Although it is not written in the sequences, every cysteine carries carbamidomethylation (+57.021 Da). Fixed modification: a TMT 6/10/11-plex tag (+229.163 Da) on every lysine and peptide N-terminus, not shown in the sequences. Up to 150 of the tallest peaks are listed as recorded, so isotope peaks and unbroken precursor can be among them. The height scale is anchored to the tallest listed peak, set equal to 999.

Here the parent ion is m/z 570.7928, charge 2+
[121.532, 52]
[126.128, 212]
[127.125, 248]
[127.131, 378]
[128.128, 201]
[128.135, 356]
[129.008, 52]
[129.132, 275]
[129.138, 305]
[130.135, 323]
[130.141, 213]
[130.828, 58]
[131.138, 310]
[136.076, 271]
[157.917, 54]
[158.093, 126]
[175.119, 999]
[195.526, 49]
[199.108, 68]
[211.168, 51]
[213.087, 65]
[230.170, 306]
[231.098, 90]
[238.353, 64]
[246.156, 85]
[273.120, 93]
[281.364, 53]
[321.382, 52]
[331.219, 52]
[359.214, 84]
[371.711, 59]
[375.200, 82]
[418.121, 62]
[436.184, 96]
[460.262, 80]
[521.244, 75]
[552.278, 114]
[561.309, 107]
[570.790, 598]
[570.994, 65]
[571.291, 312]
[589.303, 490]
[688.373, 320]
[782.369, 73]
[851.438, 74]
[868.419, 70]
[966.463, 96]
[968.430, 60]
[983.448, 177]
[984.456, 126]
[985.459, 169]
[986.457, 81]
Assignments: tag reporter 126.128; tag reporter 127.125; tag reporter 127.131; tag reporter 128.128; tag reporter 128.135; tag reporter 129.132; tag reporter 129.138; tag reporter 130.135; tag reporter 130.141; tag reporter 131.138; immonium Y 136.076; y1-NH3 158.093; y1 175.119; TE-H2O internal 213.087; tag ion 230.170; TE internal 231.098; y2-NH3 273.120; a1 331.219; b1 359.214; y3-NH3 436.184; b2 460.262; y4 552.278; a3 561.309; precursor(2+) 570.790; precursor(2+) iso1 571.291; b3 589.303; b4 688.373; y6 782.369; b5 851.438; b6 966.463
Likeliest peptide: ETEVYDR (confidence 0.99)
Modifications: only the fixed ones; Formula: C46[13C]4H78N11[15N]O18; Calculated mass: 1139.5662 Da; Precursor mass error: +4.3 ppm; Explained intensity: 81%; Backbone bonds with an ion: 6 of 6; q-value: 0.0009; Observed mass: 1139.571 Da; Residues whose order the peaks leave open: none

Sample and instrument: The sample under study is from Mus musculus. Sample conditions: material: spinal cord, Triton X-100 insoluble fraction; extract: 0.5% Triton X-100 insoluble fraction. The protein sample was treated with trypsin for digestion. For these measurements the instrument was Orbitrap Fusion Lumos.